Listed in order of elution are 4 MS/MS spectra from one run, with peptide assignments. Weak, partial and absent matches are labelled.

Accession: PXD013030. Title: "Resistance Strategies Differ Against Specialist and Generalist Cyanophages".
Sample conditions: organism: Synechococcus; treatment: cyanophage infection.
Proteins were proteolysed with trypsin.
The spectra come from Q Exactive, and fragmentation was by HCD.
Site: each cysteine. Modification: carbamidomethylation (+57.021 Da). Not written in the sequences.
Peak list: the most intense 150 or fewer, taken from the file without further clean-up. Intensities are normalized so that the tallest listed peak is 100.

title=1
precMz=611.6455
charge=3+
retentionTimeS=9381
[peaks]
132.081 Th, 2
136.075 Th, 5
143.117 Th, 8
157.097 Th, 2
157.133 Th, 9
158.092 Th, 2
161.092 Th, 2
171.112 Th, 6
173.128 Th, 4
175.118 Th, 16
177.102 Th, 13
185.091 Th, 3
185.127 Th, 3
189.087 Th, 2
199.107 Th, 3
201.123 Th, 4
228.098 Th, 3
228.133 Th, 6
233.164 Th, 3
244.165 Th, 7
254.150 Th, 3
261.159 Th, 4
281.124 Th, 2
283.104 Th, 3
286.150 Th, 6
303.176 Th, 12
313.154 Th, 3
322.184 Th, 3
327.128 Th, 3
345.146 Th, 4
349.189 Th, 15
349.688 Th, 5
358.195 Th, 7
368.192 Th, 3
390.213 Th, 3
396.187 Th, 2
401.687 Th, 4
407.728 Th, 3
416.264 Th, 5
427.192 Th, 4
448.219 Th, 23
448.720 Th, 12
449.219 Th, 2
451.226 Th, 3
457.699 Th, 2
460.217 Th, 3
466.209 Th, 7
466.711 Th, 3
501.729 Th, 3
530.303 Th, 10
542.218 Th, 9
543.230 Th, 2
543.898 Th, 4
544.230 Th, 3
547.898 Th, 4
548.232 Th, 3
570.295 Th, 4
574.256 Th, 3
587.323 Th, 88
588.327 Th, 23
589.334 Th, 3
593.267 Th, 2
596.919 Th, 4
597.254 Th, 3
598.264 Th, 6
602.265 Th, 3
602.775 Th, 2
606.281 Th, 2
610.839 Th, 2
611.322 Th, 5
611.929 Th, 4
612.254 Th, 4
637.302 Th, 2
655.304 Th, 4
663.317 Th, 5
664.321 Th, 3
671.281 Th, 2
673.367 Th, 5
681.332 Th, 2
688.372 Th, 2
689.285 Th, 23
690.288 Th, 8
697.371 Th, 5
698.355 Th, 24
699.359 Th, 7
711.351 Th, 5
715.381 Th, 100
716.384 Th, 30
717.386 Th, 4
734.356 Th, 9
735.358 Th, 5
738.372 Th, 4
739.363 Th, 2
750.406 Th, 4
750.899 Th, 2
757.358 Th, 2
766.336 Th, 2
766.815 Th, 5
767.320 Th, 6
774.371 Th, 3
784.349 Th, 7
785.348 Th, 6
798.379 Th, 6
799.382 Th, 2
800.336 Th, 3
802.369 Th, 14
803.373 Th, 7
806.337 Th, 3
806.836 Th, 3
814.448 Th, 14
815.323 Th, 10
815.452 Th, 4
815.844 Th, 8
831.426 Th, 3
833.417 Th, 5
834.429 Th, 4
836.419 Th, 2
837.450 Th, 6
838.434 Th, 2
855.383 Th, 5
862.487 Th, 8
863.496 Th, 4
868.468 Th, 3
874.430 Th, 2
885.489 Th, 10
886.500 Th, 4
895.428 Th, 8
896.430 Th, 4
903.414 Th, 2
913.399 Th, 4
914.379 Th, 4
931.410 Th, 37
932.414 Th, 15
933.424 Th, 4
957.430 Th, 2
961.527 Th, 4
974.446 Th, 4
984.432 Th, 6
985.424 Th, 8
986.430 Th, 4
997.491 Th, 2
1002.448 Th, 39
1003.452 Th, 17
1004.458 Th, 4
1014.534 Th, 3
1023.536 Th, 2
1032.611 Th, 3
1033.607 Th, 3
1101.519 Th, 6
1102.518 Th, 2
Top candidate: FLSQNDLEAVQGNIQR as its M+1 isotope (50%) or FLSQN(deam)DLEAVQGNIQR (35%) or FLSQ(deam)NDLEAVQGNIQR (15%)
Either deamidation, or the instrument picked a heavier isotope.
Assigned peaks under the best match: y1-NH3+ (158.092) | y1+ (175.118) | a2+ (233.164) | b2+ (261.159) | y2-NH3+ (286.150) | y2+ (303.176) | y6++ (358.195) | y7++ (407.728) | y3+ (416.264) | y4+ (530.303) | y5-NH3+ (570.295) | y5+ (587.323) | y5+ M+1 (588.327) | y5+ M+2 (589.334) | y6-NH3+ (698.355) | y6-NH3+ M+1 (699.359) | y6+ (715.381) | y6+ M+1 (716.384) | y6+ M+2 (717.386) | y13-NH3++ (734.356) | y7+ (814.448) | y7+ M+1 (815.452) | y8-NH3+ (868.468) | y8+ (885.489) | y9+ (1014.534)

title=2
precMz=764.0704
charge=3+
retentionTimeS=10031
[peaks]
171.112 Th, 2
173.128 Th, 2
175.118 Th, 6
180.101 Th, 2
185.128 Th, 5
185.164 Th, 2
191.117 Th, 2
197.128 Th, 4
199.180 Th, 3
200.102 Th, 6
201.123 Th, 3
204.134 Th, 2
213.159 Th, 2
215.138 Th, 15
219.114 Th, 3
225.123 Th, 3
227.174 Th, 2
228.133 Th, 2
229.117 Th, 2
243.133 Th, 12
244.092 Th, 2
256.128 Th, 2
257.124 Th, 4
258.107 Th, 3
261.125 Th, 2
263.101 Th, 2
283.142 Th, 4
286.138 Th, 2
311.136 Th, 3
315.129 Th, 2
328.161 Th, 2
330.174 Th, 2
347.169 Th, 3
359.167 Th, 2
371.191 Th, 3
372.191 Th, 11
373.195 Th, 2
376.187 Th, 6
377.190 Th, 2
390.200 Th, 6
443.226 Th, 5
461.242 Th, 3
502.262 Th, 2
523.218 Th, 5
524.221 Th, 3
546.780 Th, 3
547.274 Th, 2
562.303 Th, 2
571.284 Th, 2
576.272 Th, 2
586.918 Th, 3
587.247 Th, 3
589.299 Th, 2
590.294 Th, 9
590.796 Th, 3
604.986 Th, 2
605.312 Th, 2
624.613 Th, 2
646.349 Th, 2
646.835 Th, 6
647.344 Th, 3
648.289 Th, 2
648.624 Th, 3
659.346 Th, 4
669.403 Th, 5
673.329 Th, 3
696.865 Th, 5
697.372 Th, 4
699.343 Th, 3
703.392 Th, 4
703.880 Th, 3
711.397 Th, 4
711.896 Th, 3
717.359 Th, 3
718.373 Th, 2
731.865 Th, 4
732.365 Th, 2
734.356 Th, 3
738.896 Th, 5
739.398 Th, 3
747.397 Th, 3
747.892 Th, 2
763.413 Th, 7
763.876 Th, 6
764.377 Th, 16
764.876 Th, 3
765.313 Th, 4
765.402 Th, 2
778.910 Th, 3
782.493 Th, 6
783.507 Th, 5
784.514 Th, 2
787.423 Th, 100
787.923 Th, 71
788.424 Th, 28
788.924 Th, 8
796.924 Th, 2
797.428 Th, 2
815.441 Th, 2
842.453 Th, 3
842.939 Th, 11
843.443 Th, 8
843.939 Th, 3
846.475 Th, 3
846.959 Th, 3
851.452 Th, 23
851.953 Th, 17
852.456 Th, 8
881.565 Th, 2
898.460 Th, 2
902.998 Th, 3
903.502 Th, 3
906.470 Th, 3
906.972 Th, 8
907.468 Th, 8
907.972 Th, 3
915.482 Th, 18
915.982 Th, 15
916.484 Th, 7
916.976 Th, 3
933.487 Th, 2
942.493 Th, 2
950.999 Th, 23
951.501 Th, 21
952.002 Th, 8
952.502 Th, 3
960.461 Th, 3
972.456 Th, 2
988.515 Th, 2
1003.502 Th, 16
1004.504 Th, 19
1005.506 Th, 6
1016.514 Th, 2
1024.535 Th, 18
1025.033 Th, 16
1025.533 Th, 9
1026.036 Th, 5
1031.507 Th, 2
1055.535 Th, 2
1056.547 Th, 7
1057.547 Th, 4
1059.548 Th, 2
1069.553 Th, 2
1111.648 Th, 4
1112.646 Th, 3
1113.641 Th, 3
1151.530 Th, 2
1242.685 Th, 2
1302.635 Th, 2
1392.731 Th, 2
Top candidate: ELFAQQPALISPGGNAYTSR(me)R (75%) or something unlisted (25%)
Assigned peaks: internal IS-CO (173.128) | y1+ (175.118) | internal AL (185.128) | internal FA-CO (191.117) | internal LI-CO (199.180) | internal AQ (200.102) | internal IS (201.123) | a2+ (215.138) | internal FA (219.114) | b2-H2O+ (225.123) | internal LI (227.174) | b2+ (243.133) | internal QQ (257.124) | internal AQQ (328.161) | internal FAQ (347.169) | b3-H2O+ (372.191) | b3-H2O+ M+1 (373.195) | b3+ (390.200) | b4-H2O+ (443.226) | b4+ (461.242) | y10++ (546.780) | b5-H2O+ (571.284) | b5+ (589.299) | y11++ (590.294) | y11++ M+1 (590.796) | y12++ (646.835) | b6-H2O+ (699.343) | b6+ (717.359) | y14++ (738.896) | y14++ M+1 (739.398) | y15-NH3++ (778.910) | y15++ (787.423) | y15++ M+1 (787.923) | y15++ M+2 (788.424) | y15++ M+3 (788.924) | y16-H2O++ (842.453) | y16-NH3++ (842.939) | y16-NH3++ M+1 (843.443) | y16-NH3++ M+2 (843.939) | y16++ (851.452) | y16++ M+1 (851.953) | y16++ M+2 (852.456) | y17-H2O++ (906.470) | y17-NH3++ (906.972) | y17-NH3++ M+1 (907.468) | y17-NH3++ M+2 (907.972) | y17++ (915.482) | y17++ M+1 (915.982) | y17++ M+2 (916.484) | y18-NH3++ (942.493) | y18++ (950.999) | y18++ M+1 (951.501) | y18++ M+2 (952.002) | y18++ M+3 (952.502) | y19++ (1024.535) | y19++ M+1 (1025.033) | y19++ M+2 (1025.533) | y19++ M+3 (1026.036)

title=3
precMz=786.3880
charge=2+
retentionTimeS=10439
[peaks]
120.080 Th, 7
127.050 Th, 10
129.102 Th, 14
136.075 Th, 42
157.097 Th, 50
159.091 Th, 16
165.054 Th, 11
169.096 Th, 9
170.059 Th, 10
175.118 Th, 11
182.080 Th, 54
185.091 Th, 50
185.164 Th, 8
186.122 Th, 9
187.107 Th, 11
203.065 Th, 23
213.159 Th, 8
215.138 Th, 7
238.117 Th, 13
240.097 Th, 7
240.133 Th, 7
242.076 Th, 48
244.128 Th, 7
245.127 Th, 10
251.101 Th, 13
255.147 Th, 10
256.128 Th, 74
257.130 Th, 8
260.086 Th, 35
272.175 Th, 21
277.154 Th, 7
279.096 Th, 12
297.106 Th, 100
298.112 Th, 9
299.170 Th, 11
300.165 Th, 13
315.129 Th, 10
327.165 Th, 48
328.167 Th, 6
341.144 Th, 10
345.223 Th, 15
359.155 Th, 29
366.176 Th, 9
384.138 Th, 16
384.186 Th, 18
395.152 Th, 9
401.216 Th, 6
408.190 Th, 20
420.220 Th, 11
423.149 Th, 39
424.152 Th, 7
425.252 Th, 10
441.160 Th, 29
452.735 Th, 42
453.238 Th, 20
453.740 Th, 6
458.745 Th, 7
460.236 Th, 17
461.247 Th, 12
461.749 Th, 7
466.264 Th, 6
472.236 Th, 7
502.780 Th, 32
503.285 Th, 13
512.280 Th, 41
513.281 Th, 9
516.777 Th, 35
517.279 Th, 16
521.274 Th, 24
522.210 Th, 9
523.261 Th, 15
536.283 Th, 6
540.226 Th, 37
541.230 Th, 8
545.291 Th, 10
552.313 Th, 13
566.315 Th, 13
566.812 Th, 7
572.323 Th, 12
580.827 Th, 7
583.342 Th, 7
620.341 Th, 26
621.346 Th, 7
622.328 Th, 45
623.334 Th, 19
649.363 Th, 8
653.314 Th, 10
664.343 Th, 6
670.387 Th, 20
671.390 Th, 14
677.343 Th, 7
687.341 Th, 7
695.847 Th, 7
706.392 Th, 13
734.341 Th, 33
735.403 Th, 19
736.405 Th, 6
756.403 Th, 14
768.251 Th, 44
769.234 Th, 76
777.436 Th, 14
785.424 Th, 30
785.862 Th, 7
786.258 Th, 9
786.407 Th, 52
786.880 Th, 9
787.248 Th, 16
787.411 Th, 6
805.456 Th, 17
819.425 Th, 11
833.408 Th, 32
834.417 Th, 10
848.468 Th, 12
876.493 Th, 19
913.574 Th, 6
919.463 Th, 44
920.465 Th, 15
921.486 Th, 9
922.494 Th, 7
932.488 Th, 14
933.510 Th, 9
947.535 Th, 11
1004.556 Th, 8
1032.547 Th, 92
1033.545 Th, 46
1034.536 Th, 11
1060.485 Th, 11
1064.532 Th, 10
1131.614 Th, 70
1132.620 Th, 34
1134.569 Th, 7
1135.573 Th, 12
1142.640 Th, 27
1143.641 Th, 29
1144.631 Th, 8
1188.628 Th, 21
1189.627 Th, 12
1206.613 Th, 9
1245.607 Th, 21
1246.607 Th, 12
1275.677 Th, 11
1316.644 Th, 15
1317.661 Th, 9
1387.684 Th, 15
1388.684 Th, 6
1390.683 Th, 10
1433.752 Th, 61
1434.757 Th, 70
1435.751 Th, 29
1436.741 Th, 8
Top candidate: SPAAGKPFYLVGSDY (99%)
Theoretical neutral mass: 1570.7668 Da
Explained intensity: 54%
Cleavages seen: 12 of 14
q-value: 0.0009
Assigned peaks: imm F (120.080) | imm Y (136.075) | a2+ (157.097) | internal PA (169.096) | y1+ (182.080) | b2+ (185.091) | internal LV-CO (185.164) | internal GK (186.122) | internal SD (203.065) | internal LV (213.159) | b3-H2O+ (238.117) | internal PAA (240.133) | internal GSD-H2O (242.076) | internal VGS (244.128) | internal PF (245.127) | b3+ (256.128) | b3+ M+1 (257.130) | internal GSD (260.086) | internal YL (277.154) | y2-H2O+ (279.096) | y2+ (297.106) | y2+ M+1 (298.112) | a4+ (299.170) | b4+ (327.165) | b4+ M+1 (328.167) | internal VGSD (359.155) | b5-H2O+ (366.176) | y3+ (384.138) | b5+ (384.186) | internal PFY (408.190) | y4-H2O+ (423.149) | y4-H2O+ M+1 (424.152) | internal PAAGK (425.252) | y4+ (441.160) | b9++ (460.236) | b6+ (512.280) | b6+ M+1 (513.281) | b10++ (516.777) | b10++ M+1 (517.279) | internal PFYL (521.274) | internal KPFY (536.283) | y5+ (540.226) | y5+ M+1 (541.230) | b11++ (566.315) | b11++ M+1 (566.812) | internal PFYLV (620.341) | internal PFYLV M+1 (621.346) | y6+ (653.314) | b14-NH3++ (687.341) | b14++ (695.847) | b8+ (756.403) | b9+ (919.463) | b9+ M+1 (920.465) | a10+ (1004.556) | b10+ (1032.547) | b10+ M+1 (1033.545) | y9+ (1060.485) | b11+ (1131.614) | b11+ M+1 (1132.620) | b12+ (1188.628) | b12+ M+1 (1189.627) | y11+ (1245.607) | y11+ M+1 (1246.607) | b13+ (1275.677) | y12+ (1316.644) | y13+ (1387.684) | y13+ M+1 (1388.684) | b14+ (1390.683)

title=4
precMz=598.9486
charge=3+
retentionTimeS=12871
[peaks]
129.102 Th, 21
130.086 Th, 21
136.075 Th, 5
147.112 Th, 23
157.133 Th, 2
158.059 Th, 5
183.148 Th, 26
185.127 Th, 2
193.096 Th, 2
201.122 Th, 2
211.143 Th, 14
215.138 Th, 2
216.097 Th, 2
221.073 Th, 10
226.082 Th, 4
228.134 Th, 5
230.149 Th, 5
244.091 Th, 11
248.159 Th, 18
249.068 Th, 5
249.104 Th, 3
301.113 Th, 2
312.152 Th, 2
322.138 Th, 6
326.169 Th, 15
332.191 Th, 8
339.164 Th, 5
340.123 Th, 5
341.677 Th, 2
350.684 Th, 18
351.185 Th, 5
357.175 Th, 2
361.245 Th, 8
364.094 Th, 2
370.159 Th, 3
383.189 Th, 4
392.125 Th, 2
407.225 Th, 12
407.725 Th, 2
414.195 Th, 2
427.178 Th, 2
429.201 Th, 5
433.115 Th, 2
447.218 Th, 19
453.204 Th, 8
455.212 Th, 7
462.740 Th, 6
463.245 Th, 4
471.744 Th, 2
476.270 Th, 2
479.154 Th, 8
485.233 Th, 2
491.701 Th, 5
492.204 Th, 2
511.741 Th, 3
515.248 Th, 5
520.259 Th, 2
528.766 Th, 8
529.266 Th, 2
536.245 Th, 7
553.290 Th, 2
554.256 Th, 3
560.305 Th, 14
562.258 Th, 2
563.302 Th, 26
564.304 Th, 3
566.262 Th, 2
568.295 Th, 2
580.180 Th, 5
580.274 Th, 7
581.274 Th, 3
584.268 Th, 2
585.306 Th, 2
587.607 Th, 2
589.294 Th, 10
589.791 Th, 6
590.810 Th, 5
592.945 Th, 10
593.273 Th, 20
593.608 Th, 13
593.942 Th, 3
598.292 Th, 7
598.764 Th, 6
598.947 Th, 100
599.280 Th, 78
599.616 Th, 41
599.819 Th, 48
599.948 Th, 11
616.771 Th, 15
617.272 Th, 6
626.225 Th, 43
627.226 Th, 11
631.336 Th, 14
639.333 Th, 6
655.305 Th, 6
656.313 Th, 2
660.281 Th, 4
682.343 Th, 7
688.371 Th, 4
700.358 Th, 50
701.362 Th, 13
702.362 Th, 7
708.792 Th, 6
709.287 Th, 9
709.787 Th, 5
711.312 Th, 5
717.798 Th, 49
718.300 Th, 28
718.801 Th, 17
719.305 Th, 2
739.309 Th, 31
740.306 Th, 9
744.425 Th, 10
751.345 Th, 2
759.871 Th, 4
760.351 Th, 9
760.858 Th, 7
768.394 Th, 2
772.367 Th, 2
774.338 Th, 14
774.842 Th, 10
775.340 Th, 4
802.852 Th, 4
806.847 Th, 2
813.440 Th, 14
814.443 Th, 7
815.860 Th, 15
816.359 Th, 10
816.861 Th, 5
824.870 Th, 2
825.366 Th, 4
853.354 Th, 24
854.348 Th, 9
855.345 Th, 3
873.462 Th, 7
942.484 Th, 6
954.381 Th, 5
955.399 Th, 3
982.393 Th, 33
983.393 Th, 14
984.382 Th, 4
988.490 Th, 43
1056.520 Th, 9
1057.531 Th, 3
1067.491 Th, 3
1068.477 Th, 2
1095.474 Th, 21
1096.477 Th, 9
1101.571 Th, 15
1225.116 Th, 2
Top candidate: M(ox)FD(-h2o)SFLNELHSDITK (50%) or M(ox)FDS(-h2o)FLNELHSDITK (30%) or something unlisted (20%)
These differ only in where the modification sits.
Assigned peaks under the best match: y1-H2O+ (129.102) | y1-NH3+ (130.086) | y1+ (147.112) | internal IT (215.138) | internal NE-CO (216.097) | internal NE-H2O (226.082) | internal LN (228.134) | y2-H2O+ (230.149) | internal NE (244.091) | y2+ (248.159) | internal LNE-H2O (339.164) | internal HSD (340.123) | y6-H2O++ (341.677) | y6++ (350.684) | y6++ M+1 (351.185) | internal LNE (357.175) | y3+ (361.245) | b3+ (392.125) | y7++ (407.225) | y7++ M+1 (407.725) | internal LHSD (453.204) | y8-H2O++ (462.740) | y8-H2O++ M+1 (463.245) | y8++ (471.744) | y4+ (476.270) | b4+ (479.154) | y9-NH3++ (520.259) | y9++ (528.766) | y9++ M+1 (529.266) | y5+ (563.302) | y5+ M+1 (564.304) | y10++ (585.306) | precursor-H2O+++ (592.945) | precursor-NH3+++ (593.273) | precursor-NH3+++ M+1 (593.608) | precursor-NH3+++ M+2 (593.942) | precursor+++ (598.947) | precursor+++ M+1 (599.280) | precursor+++ M+2 (599.616) | precursor+++ M+3 (599.948) | b10++ (616.771) | b10++ M+1 (617.272) | b5+ (626.225) | b5+ M+1 (627.226) | b11++ (660.281) | y6-H2O+ (682.343) | y6+ (700.358) | y6+ M+1 (701.362) | y6+ M+2 (702.362) | b12-H2O++ (708.792) | b12-NH3++ (709.287) | b12-NH3++ M+1 (709.787) | a6+ (711.312) | b12++ (717.798) | b12++ M+1 (718.300) | b12++ M+2 (718.801) | b12++ M+3 (719.305) | b6+ (739.309) | b6+ M+1 (740.306) | b13++ (774.338) | b13++ M+1 (774.842) | b13++ M+2 (775.340) | y7+ (813.440) | y7+ M+1 (814.443) | b14-H2O++ (815.860) | b14-H2O++ M+1 (816.359) | b14-H2O++ M+2 (816.861) | b14++ (824.870) | b14++ M+1 (825.366) | b7+ (853.354) | y8+ (942.484) | b8+ (982.393) | b8+ M+1 (983.393) | y9+ (1056.520) | y9+ M+1 (1057.531) | b9+ (1095.474) | b9+ M+1 (1096.477)